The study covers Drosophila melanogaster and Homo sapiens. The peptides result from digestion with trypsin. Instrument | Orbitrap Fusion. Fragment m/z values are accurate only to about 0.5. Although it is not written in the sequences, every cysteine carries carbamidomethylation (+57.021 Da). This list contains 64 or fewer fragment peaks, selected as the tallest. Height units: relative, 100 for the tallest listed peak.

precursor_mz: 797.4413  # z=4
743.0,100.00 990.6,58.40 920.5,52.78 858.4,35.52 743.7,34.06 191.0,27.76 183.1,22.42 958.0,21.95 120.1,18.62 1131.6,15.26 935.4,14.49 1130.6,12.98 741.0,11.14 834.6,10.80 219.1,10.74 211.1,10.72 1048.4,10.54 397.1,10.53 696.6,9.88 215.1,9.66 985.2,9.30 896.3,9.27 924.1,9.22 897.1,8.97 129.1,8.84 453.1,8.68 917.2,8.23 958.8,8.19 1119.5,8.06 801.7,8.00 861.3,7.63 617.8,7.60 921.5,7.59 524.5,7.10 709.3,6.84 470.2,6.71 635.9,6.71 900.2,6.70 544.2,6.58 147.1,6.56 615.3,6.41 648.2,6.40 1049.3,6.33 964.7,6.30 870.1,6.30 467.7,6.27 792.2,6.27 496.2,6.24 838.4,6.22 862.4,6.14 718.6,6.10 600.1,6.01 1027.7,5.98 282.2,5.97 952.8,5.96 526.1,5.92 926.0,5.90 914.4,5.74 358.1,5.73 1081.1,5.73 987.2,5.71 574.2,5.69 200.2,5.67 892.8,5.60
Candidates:
- AFPLADAQLTAKIMNLLQQALNYNQLRK (confident)
Mods: none
Chemical formula: C143H236N40O40S
Calculated monoisotopic mass: 3185.7383 Da
Error: -0.7 ppm
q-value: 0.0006
Organism: Drosophila melanogaster
Residues whose order the peaks leave open: A1-F2, A5-D6, Q8-L9, T10-I13, M14-Q19, N22-N24, Q25-R27
Peak assignments:
120.1,imm. F
129.1,y1-H2O
147.1,y1
191.0,a2
215.1,b4^2+
219.1,b2
544.2,y4
615.3,b6
834.6,y21^3+
858.4,y14^2+ or y22^3+
920.5,y24^3+
924.1,y15^2+
935.4,y7
958.0,y25^3+
990.6,y26^3+
1048.4,y8
1049.3,y8 isotope
1119.5,y9
1130.6,y19^2+